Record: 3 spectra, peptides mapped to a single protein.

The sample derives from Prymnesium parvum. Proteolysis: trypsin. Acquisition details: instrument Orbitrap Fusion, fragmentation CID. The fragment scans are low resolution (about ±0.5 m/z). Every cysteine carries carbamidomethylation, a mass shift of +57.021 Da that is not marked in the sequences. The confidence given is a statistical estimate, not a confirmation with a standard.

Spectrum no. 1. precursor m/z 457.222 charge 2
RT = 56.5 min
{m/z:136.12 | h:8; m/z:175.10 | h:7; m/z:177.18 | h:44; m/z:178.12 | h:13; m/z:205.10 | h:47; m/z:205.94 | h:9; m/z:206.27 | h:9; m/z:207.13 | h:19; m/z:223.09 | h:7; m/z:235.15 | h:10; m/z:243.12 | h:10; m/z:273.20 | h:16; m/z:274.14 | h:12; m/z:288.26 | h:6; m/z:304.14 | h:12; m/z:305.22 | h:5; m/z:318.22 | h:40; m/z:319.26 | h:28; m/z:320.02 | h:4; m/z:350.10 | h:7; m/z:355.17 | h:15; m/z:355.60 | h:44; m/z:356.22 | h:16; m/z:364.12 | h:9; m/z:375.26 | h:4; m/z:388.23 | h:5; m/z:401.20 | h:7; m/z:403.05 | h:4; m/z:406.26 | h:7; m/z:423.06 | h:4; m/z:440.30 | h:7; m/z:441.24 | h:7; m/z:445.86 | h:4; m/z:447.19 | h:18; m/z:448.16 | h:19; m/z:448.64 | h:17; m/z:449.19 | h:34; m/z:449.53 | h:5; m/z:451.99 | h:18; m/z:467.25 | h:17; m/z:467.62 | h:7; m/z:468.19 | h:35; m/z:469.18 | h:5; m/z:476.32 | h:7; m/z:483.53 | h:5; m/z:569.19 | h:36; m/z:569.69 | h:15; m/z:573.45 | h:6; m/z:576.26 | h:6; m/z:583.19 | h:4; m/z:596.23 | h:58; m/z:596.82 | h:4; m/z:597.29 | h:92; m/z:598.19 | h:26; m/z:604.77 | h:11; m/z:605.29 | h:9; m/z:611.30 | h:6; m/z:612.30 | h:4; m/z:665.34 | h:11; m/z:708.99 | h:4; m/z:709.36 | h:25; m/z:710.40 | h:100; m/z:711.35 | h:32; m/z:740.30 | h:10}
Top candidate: GFIEYER
Confidence: 0.99
Ion assignments: 136.12 -> immonium Y; 175.10 -> y1; 177.18 -> a2; 205.10 -> b2; 304.14 -> y2; 318.22 -> b3; 355.60 -> y5^2; 447.19 -> b4; 448.16 -> prec-H2O^2; 467.25 -> y3; 596.23 -> y4; 709.36 -> y5

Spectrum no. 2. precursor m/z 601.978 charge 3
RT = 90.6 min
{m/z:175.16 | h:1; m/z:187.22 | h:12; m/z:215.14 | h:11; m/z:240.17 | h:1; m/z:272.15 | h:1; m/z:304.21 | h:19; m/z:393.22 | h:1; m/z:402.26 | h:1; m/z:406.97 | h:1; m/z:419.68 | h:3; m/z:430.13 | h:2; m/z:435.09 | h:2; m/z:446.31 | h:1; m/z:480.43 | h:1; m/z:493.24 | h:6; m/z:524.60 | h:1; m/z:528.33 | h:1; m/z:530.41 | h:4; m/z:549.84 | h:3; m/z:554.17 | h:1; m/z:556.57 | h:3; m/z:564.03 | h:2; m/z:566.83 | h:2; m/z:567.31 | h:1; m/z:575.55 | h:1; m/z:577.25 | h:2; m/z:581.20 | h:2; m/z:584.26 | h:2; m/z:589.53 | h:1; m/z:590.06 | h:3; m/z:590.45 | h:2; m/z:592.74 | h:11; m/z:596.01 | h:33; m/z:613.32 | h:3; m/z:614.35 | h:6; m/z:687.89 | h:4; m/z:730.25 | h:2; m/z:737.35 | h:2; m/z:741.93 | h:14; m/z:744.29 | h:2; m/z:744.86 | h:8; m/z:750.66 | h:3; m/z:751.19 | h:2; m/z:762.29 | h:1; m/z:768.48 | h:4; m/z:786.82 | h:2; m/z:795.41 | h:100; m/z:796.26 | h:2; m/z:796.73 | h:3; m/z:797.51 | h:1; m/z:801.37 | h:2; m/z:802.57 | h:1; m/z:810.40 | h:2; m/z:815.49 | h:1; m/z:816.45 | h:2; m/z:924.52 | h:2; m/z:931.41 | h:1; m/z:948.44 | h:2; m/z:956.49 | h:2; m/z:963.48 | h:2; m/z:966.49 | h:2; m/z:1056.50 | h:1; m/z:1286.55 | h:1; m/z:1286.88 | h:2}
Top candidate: TLTNFELFPKPPDER
Confidence: 0.99
Ion assignments: 187.22 -> a2; 215.14 -> b2; 304.21 -> y2; 419.68 -> y7^2; 493.24 -> y8^2; 549.84 -> y9^2; 596.01 -> prec-H2O^3; 613.32 -> y5; 614.35 -> y10^2; 687.89 -> y11^2; 741.93 -> b13-H2O^2; 744.86 -> y12^2; 795.41 -> y13^2; 948.44 -> b8-H2O

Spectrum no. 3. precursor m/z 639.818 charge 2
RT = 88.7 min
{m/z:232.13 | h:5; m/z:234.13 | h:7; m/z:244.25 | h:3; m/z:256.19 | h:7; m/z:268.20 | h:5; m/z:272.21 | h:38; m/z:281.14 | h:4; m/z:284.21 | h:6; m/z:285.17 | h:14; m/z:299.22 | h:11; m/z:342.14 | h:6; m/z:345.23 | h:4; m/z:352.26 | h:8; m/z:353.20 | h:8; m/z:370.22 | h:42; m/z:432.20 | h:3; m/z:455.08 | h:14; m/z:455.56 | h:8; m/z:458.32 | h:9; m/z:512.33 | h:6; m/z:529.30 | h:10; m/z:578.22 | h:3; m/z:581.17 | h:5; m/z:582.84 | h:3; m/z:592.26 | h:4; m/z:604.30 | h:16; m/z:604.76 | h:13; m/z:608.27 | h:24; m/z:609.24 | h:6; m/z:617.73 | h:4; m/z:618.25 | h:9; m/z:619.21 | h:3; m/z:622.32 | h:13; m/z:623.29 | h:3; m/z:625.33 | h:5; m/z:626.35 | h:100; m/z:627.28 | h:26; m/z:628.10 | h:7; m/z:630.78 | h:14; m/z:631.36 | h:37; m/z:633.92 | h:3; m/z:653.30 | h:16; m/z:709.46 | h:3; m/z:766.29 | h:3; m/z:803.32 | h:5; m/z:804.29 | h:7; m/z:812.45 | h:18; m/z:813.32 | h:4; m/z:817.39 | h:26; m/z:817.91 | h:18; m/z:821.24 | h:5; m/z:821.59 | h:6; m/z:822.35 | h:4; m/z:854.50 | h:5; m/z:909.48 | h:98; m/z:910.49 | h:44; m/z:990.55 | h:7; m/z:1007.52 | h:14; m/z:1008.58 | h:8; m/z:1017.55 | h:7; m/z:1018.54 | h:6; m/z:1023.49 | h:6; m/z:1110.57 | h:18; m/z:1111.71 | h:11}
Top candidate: APSNPWPAWPR
Confidence: 0.99
Ion assignments: 256.19 -> b3; 272.21 -> y2; 342.14 -> a4; 352.26 -> b4-H2O; 353.20 -> b4-NH3; 370.22 -> b4; 455.56 -> y7^2; 458.32 -> y3; 529.30 -> y4; 604.30 -> y10^2; 625.33 -> a6; 626.35 -> y5; 627.28 -> y5 13C; 630.78 -> prec-H2O^2; 653.30 -> b6; 803.32 -> b8-H2O; 812.45 -> y6; 813.32 -> y6 13C; 909.48 -> y7; 910.49 -> y7 13C; 990.55 -> b9-NH3; 1007.52 -> b9; 1008.58 -> b9 13C; 1023.49 -> y8; 1110.57 -> y9; 1111.71 -> y9 13C

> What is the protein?
Glutamate synthase (AB1Y20_009797, A0AB34K6B4).

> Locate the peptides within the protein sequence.
GFIEYER (36-42), TLTNFELFPKPPDER (349-363), APSNPWPAWPR (364-374).

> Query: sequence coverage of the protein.
Of the 520 residues in the protein, the peptides cover 33, or 6%.